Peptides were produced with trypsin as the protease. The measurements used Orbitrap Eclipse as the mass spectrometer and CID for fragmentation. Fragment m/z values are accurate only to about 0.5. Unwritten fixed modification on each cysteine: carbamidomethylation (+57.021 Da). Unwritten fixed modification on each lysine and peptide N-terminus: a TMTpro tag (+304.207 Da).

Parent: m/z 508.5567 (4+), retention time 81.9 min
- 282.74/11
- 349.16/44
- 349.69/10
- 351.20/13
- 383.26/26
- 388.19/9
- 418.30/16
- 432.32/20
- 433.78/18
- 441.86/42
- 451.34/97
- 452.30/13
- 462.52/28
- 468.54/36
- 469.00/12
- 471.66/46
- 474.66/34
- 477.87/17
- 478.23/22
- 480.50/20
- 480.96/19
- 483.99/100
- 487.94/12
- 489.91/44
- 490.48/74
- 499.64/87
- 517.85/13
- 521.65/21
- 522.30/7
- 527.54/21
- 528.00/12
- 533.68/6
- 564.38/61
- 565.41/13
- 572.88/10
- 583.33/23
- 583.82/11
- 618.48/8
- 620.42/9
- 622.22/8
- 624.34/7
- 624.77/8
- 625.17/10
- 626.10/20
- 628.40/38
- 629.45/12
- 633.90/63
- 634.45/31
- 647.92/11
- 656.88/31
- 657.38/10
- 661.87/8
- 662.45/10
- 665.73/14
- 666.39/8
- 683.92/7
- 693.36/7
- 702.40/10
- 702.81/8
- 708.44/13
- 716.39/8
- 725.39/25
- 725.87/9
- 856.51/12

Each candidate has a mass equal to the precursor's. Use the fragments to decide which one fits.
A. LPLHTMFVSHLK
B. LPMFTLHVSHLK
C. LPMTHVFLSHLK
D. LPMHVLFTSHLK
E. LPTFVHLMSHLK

A, which is LPLHTMFVSHLK.

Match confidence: almost certain, 99%
Fragment annotation: 418.30 is b_1; 433.78 is b_5²⁺; 451.34 is y_1; 452.30 is y_1 13C; 499.64 is b_6²⁺; 517.85 is y_6²⁺; 564.38 is y_2; 565.41 is y_2 13C; 572.88 is b_7²⁺; 583.33 is y_7²⁺; 622.22 is b_8²⁺; 628.40 is b_3; 629.45 is b_3 13C; 633.90 is y_8²⁺; 693.36 is y_9-H2O²⁺; 702.40 is y_9²⁺